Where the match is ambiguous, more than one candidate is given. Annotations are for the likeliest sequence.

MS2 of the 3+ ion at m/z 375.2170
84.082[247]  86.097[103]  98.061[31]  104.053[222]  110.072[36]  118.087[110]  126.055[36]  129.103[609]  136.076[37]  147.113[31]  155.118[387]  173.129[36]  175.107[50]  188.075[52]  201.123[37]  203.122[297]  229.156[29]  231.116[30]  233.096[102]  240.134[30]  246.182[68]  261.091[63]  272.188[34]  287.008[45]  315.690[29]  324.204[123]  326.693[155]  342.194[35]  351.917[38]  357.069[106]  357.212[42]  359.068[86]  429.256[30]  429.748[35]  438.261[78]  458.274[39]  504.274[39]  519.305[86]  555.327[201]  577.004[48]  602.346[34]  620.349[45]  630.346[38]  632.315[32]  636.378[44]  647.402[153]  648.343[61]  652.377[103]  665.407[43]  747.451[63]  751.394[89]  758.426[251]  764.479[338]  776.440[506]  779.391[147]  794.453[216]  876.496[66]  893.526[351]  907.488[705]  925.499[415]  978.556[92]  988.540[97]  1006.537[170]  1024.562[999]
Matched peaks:
ion	m/z
y8	1024.562
y7	893.526
y6	764.479
a2	203.122
imm(K-NH3)	84.082
imm(M)	104.053
b8	1006.537
y1	118.087
b8-H2O	988.540
a8	978.556
internal KRSF	519.305
y7-H2O++	438.261
y2	246.182
y7-NH3	876.496
y6-NH3	747.451
y5	636.378
y8-NH3++	504.274
y8+++	342.194
b2	231.116
y2-NH3	229.156
Proposed sequence: VMEKRSFKV (99%)
Chemical formula: C50H86N14O13S | Calculated monoisotopic mass: 1122.6219 Da | Intensity explained: 39% | Bonds covered: 6 of 8 | Protein: Abasic site processing protein HMCES (HMCES, Q96FZ2) | Location: 102-110 | Taxon: Homo sapiens | Precursor neutral mass: 1122.629 Da | Stretches of unproven order: R5-F7

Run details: This one is from Homo sapiens. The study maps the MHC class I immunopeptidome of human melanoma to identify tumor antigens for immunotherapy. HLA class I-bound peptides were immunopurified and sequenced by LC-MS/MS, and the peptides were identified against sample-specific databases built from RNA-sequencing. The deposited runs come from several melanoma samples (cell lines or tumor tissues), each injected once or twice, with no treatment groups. The sample: extract: MHC class I immunoprecipitated peptides. Undigested sample; no protease applied. Acquired on orbitrap.